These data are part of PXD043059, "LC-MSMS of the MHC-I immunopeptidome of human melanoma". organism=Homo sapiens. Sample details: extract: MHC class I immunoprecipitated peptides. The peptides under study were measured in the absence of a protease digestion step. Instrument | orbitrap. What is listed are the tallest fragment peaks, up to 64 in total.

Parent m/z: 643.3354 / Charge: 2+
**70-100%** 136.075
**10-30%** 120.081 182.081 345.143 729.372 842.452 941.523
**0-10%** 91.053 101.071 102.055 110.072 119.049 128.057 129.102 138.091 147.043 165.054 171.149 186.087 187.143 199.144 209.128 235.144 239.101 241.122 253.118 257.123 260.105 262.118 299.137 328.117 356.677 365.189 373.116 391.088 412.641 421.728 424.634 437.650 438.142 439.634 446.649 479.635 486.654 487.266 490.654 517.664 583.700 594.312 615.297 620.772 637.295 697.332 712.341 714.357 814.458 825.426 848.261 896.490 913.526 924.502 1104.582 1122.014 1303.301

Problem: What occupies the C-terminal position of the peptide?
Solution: Y = tyrosine.

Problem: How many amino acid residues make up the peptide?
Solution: Peptide length = 10 residues.

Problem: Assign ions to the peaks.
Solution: 182.081 y(1), 345.143 y(2), 487.266 b(4), 729.372 b(6), 365.189 b(6)++, 842.452 b(7), 421.728 b(7)++, 941.523 b(8), 1104.582 b(9), 712.341 b(6)-NH3, 356.677 b(6)-NH3++, 825.426 b(7)-NH3, 924.502 b(8)-NH3, 814.458 a(7), 913.526 a(8), 257.123 internal-QQ, 260.105 internal-MQ, 101.071 immonium Q, 136.075 immonium Y

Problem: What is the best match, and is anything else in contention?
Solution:
* KVMQQNLVYY (99%)

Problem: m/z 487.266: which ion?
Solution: m/z 487.266 corresponds to b(4), i.e. the first 4 residues (KVMQ), charge 1+.

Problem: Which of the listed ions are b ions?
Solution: b4, b6, b7, b8 and b9.

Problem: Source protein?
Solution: Cartilage-associated protein (CRTAP, O75718), residues 329 to 338.